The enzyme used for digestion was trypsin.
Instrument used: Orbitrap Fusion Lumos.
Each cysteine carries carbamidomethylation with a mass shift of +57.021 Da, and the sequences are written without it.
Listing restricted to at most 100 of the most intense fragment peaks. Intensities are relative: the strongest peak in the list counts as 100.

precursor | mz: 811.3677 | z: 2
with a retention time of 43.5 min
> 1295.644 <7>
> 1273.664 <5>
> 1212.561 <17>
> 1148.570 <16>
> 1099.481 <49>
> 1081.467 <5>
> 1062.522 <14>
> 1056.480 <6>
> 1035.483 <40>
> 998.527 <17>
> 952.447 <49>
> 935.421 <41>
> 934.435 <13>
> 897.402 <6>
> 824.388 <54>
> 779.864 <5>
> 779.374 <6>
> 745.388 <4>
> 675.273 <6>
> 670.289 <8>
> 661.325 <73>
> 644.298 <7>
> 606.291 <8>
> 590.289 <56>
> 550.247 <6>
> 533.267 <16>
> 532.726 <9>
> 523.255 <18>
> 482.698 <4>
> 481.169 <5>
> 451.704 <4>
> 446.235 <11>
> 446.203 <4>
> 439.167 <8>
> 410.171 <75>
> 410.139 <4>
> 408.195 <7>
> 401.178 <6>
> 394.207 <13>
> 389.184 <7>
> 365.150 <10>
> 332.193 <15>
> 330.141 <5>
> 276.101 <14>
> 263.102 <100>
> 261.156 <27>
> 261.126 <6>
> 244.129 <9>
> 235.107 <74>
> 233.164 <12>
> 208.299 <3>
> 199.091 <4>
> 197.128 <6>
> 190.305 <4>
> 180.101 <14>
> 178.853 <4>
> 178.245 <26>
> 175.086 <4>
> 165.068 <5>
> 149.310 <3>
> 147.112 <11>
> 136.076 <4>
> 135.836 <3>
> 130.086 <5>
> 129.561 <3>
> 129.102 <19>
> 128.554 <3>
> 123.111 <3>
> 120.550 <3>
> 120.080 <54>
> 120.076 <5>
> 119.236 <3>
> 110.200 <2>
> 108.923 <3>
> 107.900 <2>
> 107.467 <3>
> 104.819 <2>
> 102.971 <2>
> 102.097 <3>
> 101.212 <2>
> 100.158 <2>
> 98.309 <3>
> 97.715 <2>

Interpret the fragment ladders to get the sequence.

The precursor is at m/z 811.3677, its charge is 2+, and its neutral mass is 1620.721 Da.

y series | from C-terminus | start H2O + H+ (19.018):
y1 147.112: +128.094 = K
y2 261.156: +114.044 = N
y3 332.193: +71.037 = A
y4 446.235: +114.042 = N
y5 533.267: +87.032 = S
y6 590.289: +57.022 = G
y7 661.325: +71.036 = A
y8 824.388: +163.063 = Y
y9 952.447: +128.059 = Q
y10 1099.481: +147.034 = M(+15.99)
y11 1212.561: +113.080 = L/I
Last y ion to whole peptide (MH+): 409.17 = a stretch that the mass alone does not identify

b ladder (N-terminus first), start = proton (1.007):
b2 263.102: +262.095 = a mass that would fit D + F, or M + M
b3 410.171: +147.069 = F
b4 523.255: +113.084 = L/I
b5 670.289: +147.034 = M(+15.99)

So far the sequence reads <262.095>FLM(ox)QYAGSNANK, with masses in place of the unread parts. I and L are not distinguished.

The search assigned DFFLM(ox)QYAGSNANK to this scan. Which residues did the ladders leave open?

- DF: calculated 262.095, observed 262.095
The whole peptide comes to 1620.724 Da, against 1620.721 measured.

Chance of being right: 0.99
Identified fragments: 120.080: Imm-F, 129.102: y1-H2O, 130.086: y1-NH3, 136.076: Imm-Y, 147.112: y1, 235.107: a2, 244.129: y2-NH3, 261.126: int. LM(ox), 261.156: y2, 263.102: b2, 276.101: int. M(ox)Q, 330.141: int. AGSN, 332.193: y3, 389.184: int. LM(ox)Q, 408.195: int. FLM(ox), 410.171: b3, 439.167: int. M(ox)QY, 446.235: y4, 523.255: b4, 533.267: y5, 550.247: y10 2+, 590.289: y6, 606.291: b5-CH4SO, 644.298: y7-NH3, 661.325: y7, 670.289: b5, 779.374: p-CH4SO 2+, 824.388: y8, 934.435: y9-H2O, 935.421: y9-NH3, 952.447: y9, 1035.483: y10-CH4SO, 1081.467: y10-H2O, 1099.481: y10, 1148.570: y11-CH4SO, 1212.561: y11, 1295.644: y12-CH4SO